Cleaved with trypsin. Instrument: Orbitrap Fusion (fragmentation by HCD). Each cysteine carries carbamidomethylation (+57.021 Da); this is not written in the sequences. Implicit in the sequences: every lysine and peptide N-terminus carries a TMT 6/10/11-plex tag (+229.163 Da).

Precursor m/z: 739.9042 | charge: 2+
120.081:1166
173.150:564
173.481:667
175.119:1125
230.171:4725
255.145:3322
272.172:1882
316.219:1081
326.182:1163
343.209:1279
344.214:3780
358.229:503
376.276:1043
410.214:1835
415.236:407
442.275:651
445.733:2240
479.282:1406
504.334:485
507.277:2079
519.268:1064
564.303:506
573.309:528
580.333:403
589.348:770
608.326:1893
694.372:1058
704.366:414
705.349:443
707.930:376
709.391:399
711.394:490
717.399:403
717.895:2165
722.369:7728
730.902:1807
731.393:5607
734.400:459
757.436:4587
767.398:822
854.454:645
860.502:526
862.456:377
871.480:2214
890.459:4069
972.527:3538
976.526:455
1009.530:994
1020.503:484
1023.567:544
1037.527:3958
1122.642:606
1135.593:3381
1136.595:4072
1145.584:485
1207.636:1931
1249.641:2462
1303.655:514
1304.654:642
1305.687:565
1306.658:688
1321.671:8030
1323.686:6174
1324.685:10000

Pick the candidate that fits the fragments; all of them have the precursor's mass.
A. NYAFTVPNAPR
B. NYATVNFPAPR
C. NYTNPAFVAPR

Answer: C (NYTNPAFVAPR).

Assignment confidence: 99%
Annotation: 175.119 (y1+) | 272.172 (y2+) | 343.209 (y3+) | 442.275 (y4+) | 589.348 (y5+) | 757.436 (y7+) | 871.480 (y8+) | 972.527 (y9+) | 1135.593 (y10+) | 344.214 (b1+) | 507.277 (b2+) | 608.326 (b3+) | 722.369 (b4+) | 890.459 (b6+) | 1037.527 (b7+) | 1136.595 (b8+) | 1207.636 (b9+) | 255.145 (y2-NH3+) | 326.182 (y3-NH3+) | 854.454 (y8-NH3+) | 1020.503 (b7-NH3+) | 316.219 (a1+) | 479.282 (a2+) | 580.333 (a3+) | 694.372 (a4+) | 1009.530 (a7+) | 730.902 (precursor-H2O++) | 731.393 (precursor-NH3++) | 415.236 (int(PAFV)) | 120.081 (Imm-F) | 230.171 (cleaved tag)